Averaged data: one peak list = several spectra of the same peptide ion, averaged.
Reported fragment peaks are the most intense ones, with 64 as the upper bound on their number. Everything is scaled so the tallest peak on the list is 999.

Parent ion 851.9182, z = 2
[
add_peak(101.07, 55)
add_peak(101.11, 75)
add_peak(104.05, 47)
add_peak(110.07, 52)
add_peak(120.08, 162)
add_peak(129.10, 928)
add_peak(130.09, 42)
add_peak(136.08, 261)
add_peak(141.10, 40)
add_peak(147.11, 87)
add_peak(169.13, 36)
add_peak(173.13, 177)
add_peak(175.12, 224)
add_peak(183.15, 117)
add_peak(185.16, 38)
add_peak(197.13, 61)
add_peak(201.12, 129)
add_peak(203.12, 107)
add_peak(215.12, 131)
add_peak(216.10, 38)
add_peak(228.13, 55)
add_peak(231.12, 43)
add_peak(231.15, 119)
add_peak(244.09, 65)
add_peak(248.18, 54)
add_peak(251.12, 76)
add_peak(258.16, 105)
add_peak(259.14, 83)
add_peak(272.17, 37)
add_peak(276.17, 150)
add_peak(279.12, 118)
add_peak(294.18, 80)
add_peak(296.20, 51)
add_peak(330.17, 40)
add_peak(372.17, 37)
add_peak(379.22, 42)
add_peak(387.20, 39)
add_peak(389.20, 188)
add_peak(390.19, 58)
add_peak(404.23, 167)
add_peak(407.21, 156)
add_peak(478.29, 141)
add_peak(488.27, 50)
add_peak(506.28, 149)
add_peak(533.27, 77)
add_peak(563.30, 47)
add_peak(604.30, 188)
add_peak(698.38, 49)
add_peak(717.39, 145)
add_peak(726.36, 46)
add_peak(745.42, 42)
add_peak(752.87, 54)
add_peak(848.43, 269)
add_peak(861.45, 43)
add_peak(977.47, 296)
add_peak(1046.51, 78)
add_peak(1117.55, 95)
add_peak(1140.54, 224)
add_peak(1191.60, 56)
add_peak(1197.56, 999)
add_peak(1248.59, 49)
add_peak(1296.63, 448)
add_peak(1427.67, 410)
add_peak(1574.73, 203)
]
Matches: {"KFMVGYEMLAETQR": "99%"}
Modifications: none
Molecular formula: C75H119N19O22S2
Monoisotopic mass: 1701.8218 Da
Backbone bonds with an ion: 12 of 13
Protein match: Galactose-1-phosphate uridylyltransferase (galT, P09148)
Position in protein: 311-324
Organism: Escherichia coli
Order not fixed by the main ion series: T12-Q13
Labelled peaks: {"1197.56": "y10", "1296.63": "y11", "1427.67": "y12", "977.47": "y8", "848.43": "y7", "136.08": "imm Y", "1140.54": "y9", "175.12": "y1", "1574.73": "y13", "604.30": "y5", "389.20": "b3-H2O", "404.23": "y3", "120.08": "imm F", "407.21": "b3", "276.17": "b2", "506.28": "b4", "717.39": "y6", "478.29": "a4", "279.12": "internal FM", "203.12": "internal MV-CO", "258.16": "b2-H2O", "259.14": "b2-NH3", "533.27": "y4", "251.12": "internal FM-CO", "101.11": "a1", "390.19": "b3-NH3", "101.07": "imm Q", "248.18": "a2", "488.27": "b4-H2O", "698.38": "a6", "104.05": "imm M", "563.30": "b5", "726.36": "b6", "231.12": "internal MV", "379.22": "a3", "387.20": "y3-NH3"}

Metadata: Origin (species): Escherichia coli. Dissociation method: HCD.